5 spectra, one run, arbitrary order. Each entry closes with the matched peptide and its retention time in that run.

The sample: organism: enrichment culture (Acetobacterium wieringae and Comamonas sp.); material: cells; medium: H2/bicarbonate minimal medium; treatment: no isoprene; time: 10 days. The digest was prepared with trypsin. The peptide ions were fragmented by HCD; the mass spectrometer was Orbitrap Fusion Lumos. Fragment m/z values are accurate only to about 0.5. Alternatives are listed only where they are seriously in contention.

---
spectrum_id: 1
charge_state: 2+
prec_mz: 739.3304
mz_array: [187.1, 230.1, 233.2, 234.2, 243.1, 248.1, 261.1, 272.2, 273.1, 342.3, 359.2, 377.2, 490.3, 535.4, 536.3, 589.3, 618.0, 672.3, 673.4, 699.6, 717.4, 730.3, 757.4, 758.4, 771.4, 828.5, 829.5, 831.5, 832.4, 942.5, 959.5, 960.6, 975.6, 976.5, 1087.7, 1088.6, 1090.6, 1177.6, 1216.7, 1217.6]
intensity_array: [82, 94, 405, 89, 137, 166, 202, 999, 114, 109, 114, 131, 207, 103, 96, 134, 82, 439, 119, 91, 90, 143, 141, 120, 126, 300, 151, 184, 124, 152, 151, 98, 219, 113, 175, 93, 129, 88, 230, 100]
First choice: ADNSDFGVGVEDPR
Assignment confidence: 99%
Other candidates: nothing close
Peak annotations: {"b2": 187.1, "y2": 272.2, "y11 2+": 589.3, "y6": 672.3, "y6 13C": 673.4, "prec-H2O 2+": 730.3, "y7": 771.4, "y8": 828.5, "y8 13C": 829.5, "y9": 975.6, "y9 13C": 976.5, "y10": 1090.6, "y11": 1177.6}
RT: 29.6 min

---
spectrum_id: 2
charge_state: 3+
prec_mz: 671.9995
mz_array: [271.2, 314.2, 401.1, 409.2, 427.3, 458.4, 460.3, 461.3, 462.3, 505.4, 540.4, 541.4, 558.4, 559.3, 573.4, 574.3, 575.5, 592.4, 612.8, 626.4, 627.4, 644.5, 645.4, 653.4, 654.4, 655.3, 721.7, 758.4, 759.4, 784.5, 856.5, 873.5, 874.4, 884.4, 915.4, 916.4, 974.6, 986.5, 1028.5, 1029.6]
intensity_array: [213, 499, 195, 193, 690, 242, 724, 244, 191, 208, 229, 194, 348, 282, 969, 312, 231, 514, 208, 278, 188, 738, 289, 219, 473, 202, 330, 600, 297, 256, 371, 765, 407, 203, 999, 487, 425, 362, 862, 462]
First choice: DPIHYTGMILDNALNNGR
Assignment confidence: 99%
Other candidates: nothing close
Peak annotations: {"b8 2+": 458.4, "y4": 460.3, "y4 13C": 461.3, "y5": 573.4, "y5 13C": 574.3, "b5 or y6-H2O": 626.4, "y6 or y12 2+": 644.5, "b13 2+": 721.7, "y7": 758.4, "y7 13C": 759.4, "b7": 784.5, "y8": 873.5, "y8 13C": 874.4, "b8": 915.4, "b8 13C": 916.4, "y9": 986.5, "b9": 1028.5, "b9 13C": 1029.6}
RT: 38.6 min

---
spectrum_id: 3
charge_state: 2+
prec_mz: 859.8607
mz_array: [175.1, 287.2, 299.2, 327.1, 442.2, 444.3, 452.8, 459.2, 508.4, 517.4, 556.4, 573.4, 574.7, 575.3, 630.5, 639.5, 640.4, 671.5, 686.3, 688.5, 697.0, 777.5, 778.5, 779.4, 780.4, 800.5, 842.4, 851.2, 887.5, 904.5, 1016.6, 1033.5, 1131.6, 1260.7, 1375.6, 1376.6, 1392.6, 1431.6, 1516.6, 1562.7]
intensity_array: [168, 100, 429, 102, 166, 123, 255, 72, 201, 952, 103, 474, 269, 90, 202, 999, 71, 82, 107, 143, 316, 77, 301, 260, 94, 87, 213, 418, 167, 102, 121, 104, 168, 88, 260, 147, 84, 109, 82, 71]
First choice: YYDEDESEDERLR
Assignment confidence: 99%
Other candidates: nothing close
Peak annotations: {"y1": 175.1, "a2": 299.2, "b2": 327.1, "b3": 442.2, "y3": 444.3, "y7 2+": 452.8, "y8-H2O 2+": 508.4, "y8 2+": 517.4, "y4-NH3": 556.4, "y4": 573.4, "y9 2+": 574.7, "y10-H2O 2+": 630.5, "y10 2+": 639.5, "y5-NH3": 671.5, "b5": 686.3, "y5": 688.5, "y11 2+": 697.0, "y12 2+": 778.5, "y6-NH3": 800.5, "prec-H2O 2+": 851.2, "y7-NH3": 887.5, "y7": 904.5, "y8-NH3": 1016.6, "y8": 1033.5, "y11-NH3": 1375.6, "y11-NH3 13C": 1376.6, "y11": 1392.6, "b11": 1431.6}
RT: 25.1 min

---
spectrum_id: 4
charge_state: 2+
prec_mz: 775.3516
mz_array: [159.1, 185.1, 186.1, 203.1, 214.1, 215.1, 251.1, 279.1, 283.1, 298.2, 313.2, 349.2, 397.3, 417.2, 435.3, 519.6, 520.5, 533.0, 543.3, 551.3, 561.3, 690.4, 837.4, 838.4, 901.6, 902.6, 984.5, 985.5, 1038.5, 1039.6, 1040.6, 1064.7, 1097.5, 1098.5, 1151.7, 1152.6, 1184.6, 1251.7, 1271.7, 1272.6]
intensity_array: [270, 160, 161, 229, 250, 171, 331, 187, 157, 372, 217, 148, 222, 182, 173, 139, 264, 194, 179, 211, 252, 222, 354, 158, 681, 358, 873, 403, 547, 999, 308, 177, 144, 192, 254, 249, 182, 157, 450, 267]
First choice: FMSSIFFEPDSSR
Assignment confidence: 99%
Other candidates: nothing close
Peak annotations: {"a2": 251.1, "b2": 279.1, "y3": 349.2, "b4-H2O": 435.3, "y5-H2O": 543.3, "y5": 561.3, "y6": 690.4, "y7": 837.4, "y7 13C": 838.4, "y8": 984.5, "y8 13C": 985.5, "y9": 1097.5, "y10": 1184.6, "y11": 1271.7, "y11 13C": 1272.6}
RT: 38.4 min

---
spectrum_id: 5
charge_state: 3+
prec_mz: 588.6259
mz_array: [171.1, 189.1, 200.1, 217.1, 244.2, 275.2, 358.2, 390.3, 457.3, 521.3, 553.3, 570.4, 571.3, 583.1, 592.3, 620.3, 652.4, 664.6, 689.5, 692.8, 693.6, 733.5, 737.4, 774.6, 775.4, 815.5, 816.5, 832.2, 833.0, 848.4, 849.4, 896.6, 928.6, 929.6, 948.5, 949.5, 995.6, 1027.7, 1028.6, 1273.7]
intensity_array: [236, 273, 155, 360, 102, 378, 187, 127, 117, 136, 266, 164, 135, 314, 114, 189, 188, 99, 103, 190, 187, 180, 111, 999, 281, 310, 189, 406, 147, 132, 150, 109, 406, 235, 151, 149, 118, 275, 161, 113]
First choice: TDYGYHVIYVYDKK
Assignment confidence: 99%
Other candidates: nothing close
Peak annotations: {"a2": 189.1, "b2": 217.1, "y2": 275.2, "y3": 390.3, "y4": 553.3, "y5": 652.4, "y10 2+": 664.6, "y11 2+": 692.8, "b6": 737.4, "y12 2+": 774.6, "y6": 815.5, "y6 13C": 816.5, "y13 2+": 832.2, "y7": 928.6, "y7 13C": 929.6, "y8": 1027.7, "y8 13C": 1028.6}
RT: 30.0 min